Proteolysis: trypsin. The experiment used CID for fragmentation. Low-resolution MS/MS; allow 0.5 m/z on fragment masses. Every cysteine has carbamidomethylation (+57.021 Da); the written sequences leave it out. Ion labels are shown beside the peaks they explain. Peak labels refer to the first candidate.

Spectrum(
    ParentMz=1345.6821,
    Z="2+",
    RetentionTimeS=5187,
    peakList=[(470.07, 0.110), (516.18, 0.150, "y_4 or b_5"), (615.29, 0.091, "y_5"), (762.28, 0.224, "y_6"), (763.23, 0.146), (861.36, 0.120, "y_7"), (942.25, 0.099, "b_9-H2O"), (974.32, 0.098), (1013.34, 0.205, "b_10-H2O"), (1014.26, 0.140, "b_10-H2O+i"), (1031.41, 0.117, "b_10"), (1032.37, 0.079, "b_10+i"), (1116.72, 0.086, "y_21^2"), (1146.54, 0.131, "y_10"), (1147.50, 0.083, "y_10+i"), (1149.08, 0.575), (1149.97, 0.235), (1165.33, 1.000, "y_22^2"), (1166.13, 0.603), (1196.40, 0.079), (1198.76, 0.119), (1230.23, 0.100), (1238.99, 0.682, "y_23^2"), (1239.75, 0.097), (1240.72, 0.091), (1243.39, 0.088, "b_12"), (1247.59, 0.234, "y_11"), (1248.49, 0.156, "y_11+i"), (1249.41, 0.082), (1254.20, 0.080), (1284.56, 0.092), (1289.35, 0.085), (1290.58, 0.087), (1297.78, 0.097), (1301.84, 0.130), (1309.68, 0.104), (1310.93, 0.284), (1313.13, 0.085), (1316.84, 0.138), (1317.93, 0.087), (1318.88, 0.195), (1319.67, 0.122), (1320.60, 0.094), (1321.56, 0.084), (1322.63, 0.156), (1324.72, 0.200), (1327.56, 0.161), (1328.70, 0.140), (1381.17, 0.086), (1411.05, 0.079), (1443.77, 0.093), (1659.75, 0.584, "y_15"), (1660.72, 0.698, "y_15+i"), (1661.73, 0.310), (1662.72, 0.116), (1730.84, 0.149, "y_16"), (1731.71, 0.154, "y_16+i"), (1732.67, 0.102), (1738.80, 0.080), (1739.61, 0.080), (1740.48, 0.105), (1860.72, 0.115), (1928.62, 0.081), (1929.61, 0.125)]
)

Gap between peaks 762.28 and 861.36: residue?
Between the peaks lies a gap of 99.08, matching valine (V), for which the residue mass is 99.07.

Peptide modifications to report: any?
None.

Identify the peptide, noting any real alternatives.
ITFPGEADEAPDTVTGDIVFVLQQK
Confidence: very strong

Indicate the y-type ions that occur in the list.
y5, y6, y7, y10, y11, y15, y16, y21, y22 and y23.

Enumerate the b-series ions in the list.
b10 and b12.